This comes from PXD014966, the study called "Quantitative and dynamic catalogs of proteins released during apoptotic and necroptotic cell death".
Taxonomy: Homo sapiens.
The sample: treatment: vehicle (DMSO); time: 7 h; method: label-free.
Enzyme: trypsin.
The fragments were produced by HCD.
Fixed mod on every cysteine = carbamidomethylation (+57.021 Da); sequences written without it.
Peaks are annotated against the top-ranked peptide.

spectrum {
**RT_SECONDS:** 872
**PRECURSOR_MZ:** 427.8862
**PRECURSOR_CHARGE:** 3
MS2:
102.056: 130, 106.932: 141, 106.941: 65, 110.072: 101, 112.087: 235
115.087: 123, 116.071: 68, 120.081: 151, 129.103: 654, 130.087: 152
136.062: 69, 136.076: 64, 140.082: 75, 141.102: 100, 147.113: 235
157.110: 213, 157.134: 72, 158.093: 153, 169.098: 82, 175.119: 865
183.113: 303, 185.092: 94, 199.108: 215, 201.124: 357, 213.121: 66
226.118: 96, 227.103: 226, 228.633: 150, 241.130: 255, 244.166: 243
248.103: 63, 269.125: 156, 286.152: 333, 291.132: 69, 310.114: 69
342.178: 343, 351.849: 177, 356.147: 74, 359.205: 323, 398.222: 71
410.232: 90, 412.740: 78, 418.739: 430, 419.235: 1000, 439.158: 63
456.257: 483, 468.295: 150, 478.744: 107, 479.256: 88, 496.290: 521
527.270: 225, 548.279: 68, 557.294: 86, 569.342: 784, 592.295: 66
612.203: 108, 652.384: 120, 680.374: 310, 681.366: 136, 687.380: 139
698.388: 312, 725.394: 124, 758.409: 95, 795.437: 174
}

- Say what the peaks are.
  y1 175.12
y3 359.21
y4 456.26
y4++ 228.63
y8++ 478.74
y9++ 527.27
y9+++ 351.85
y1-H2O 157.11
y1-NH3 158.09
y3-NH3 342.18
y6-NH3 681.37
a1 102.06
a2 201.12
int PEE 356.15
imm. R-NH3 112.09

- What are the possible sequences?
  1. EVPEENKPPSR: confident, 99%